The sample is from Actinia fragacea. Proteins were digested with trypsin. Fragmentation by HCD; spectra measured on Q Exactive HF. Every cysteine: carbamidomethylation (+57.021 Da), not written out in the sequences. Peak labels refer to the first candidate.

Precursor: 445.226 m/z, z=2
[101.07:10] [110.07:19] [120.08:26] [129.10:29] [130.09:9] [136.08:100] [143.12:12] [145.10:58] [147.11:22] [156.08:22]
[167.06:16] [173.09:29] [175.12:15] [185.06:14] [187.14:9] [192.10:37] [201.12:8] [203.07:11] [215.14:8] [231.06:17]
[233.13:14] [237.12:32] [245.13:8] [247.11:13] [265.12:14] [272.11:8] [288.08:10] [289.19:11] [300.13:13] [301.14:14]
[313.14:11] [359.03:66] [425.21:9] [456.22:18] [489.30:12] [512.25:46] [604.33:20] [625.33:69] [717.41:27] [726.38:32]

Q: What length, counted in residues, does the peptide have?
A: Length: 7 residues.

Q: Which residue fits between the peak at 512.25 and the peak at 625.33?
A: Gap 113.08: leucine or isoleucine (L/I), residue mass 113.08.

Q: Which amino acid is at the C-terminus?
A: Residue: arginine (R).

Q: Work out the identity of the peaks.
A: 175.12 [y1] | 425.21 [y3] | 512.25 [y4] | 625.33 [y5] | 726.38 [y6] | 265.12 [b2] | 245.13 [y2-NH3] | 247.11 [b2-H2O] | 237.12 [a2] | 136.08 [immonium Y]

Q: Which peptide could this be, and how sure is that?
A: YTLSYSR
Posterior probability: 0.99